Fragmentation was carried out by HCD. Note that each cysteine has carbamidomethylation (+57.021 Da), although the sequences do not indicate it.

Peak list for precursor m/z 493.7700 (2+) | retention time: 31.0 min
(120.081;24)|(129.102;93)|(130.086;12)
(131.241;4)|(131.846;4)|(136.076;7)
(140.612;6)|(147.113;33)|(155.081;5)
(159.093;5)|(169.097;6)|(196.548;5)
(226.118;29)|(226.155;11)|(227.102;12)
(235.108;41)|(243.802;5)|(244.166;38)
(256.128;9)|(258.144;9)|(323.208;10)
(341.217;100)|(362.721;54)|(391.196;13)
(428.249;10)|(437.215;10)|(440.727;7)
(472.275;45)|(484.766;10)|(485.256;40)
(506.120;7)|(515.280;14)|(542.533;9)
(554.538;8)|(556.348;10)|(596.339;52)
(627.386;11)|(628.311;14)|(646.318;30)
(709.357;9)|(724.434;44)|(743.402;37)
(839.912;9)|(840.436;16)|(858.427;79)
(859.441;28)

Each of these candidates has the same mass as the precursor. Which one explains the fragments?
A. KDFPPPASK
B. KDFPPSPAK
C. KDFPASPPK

C, namely KDFPASPPK. b and y ions matched: 6 for A, 6 for B and 9 for C.

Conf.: 90%
Annotation: {"120.081": "F immonium", "129.102": "y1-H2O", "130.086": "y1-NH3", "147.113": "y1", "169.097": "int(PA)", "226.118": "b2-H2O", "226.155": "y2-H2O", "227.102": "b2-NH3", "244.166": "y2", "256.128": "int(PAS)", "323.208": "y3-H2O", "341.217": "y3", "391.196": "b3", "428.249": "y4", "484.766": "p-H2O++", "485.256": "p-NH3++", "596.339": "y6", "628.311": "b6-H2O", "646.318": "b6", "743.402": "y7", "858.427": "y8"}